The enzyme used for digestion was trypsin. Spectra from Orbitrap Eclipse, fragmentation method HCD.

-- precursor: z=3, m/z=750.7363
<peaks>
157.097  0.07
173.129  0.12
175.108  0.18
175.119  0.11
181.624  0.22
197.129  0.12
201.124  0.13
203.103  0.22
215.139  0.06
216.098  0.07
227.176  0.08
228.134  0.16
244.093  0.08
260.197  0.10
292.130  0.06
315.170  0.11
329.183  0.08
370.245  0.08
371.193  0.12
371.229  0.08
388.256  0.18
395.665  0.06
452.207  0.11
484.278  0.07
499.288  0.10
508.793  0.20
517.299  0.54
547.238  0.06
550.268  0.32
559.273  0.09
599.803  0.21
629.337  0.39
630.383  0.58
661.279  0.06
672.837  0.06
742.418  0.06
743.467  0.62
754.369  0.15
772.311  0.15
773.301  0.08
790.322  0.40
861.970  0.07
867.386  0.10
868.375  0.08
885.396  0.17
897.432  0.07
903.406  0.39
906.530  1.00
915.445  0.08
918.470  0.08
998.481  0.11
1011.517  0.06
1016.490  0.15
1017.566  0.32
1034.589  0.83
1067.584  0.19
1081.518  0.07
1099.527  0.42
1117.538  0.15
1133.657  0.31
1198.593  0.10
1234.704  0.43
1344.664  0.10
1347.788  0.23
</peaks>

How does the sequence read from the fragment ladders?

Precursor (3+) at m/z 750.7363: neutral mass 2249.187 Da.

The y series goes from the C-terminus, and its starting value is water plus a proton (19.018):
y2 260.197: +241.179 = maybe K + L/I; order not shown
y3 388.256: +128.059 = Q
y4 517.299: +129.043 = E
y5 630.383: +113.084 = L/I
y6 743.467: +113.084 = L/I
y7 906.530: +163.063 = Y
y8 1034.589: +128.059 = Q
y9 1133.657: +99.068 = V
y10 1234.704: +101.047 = T
y11 1347.788: +113.084 = L/I
From the last y ion to the intact peptide (MH+): 902.41 = a gap (residues unknown)

b fragments, read from the N-terminus, starting with one proton (1.007):
b2 203.103: +202.096 = maybe A + M, or T + T; order not shown
b 547.238: +344.135 = a gap (residues unknown)
b 661.279: +114.041 = N
b 790.322: +129.043 = E
b 903.406: +113.084 = L/I
b 1016.490: +113.084 = L/I
b 1117.538: +101.048 = T
b 1344.664: +227.126 = maybe A + R, or L/I + N, or Q + V; order not shown

These singly charged ions give only part of the sequence: {202.096}{344.135}NELLTVQYLLEQ{241.179}. Any L could be I.

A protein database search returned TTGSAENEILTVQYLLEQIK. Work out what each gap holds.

202.096: TT, 202.095 by calculation
344.135: GSAE, 344.133 by calculation
241.179: IK, 241.179 by calculation
Calculated mass 2249.179 Da; observed 2249.187 Da.

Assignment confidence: confident, 99%
Peak annotations: internal TV-CO 173.13, a2 175.11, internal LT-H2O 197.13, internal TV 201.12, b2 203.10, internal LT 215.14, internal GSA 216.10, internal IL 227.18, internal VQ 228.13, internal EN 244.09, y2 260.20, internal QY 292.13, internal TVQ 329.18, y3-H2O 370.25, internal LEQ 371.19, y3-NH3 371.23, y3 388.26, internal LLEQ 484.28, y4-H2O 499.29, y8-H2O++ 508.79, y4 517.30, b6 547.24, y5 630.38, b7 661.28, y6 743.47, b8-H2O 772.31, b8-NH3 773.30, b8 790.32, b9-H2O 885.40, b9 903.41, y7 906.53, b10-H2O 998.48, b10 1016.49, y8-NH3 1017.57, y8 1034.59, b11-H2O 1099.53, b11 1117.54, y9 1133.66, b12-H2O 1198.59, y10 1234.70, b13 1344.66, y11 1347.79